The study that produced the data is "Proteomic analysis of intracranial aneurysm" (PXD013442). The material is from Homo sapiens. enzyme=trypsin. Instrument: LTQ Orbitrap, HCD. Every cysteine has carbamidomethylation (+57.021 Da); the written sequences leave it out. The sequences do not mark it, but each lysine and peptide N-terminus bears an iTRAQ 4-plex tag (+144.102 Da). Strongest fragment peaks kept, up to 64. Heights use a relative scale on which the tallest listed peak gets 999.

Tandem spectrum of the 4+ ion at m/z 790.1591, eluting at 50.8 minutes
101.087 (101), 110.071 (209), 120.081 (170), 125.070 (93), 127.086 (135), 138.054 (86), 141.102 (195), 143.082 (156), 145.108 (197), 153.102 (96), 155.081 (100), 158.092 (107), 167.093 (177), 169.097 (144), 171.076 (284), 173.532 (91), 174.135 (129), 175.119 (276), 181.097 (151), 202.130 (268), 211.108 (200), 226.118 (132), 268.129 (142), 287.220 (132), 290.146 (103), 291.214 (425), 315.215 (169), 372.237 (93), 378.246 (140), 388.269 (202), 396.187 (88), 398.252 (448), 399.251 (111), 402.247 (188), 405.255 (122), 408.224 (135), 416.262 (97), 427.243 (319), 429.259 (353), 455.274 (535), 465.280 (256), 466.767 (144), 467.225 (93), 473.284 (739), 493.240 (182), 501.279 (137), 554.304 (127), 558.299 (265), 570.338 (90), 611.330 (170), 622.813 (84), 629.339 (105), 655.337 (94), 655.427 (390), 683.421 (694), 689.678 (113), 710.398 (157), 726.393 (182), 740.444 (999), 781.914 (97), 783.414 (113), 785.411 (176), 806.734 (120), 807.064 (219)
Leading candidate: GLTGPIGPP(+15.99)GPAGAP(+15.99)GDKGESGPSGPAGPTGAR
Estimated confidence: 30%
Could also be: anything else (70%)
Observed mass: 3156.607 Da
Interpreted peaks: {"127.086": "internal-GP-CO", "141.102": "internal-PA-CO", "143.082": "internal-P(+15.99)G-CO", "145.108": "cleaved tag", "155.081": "internal-GP", "158.092": "y1-NH3", "169.097": "internal-PA", "171.076": "internal-P(+15.99)G", "174.135": "a1", "175.119": "y1", "202.130": "b1", "211.108": "internal-PP(+15.99)", "226.118": "internal-GPA", "268.129": "internal-GPP(+15.99)", "287.220": "a2", "315.215": "b2", "388.269": "a3", "396.187": "internal-P(+15.99)GPAG", "398.252": "b3-H2O", "416.262": "b3", "455.274": "b4-H2O", "467.225": "internal-P(+15.99)GPAGA", "473.284": "b4", "493.240": "internal-PP(+15.99)GPAG", "501.279": "y5", "558.299": "y6", "570.338": "b5", "611.330": "y7-H2O", "629.339": "y7", "655.427": "a6", "683.421": "b6", "726.393": "y8", "740.444": "b7", "783.414": "y9", "785.411": "y16++", "806.734": "y26+++", "807.064": "y26+++ 13C"}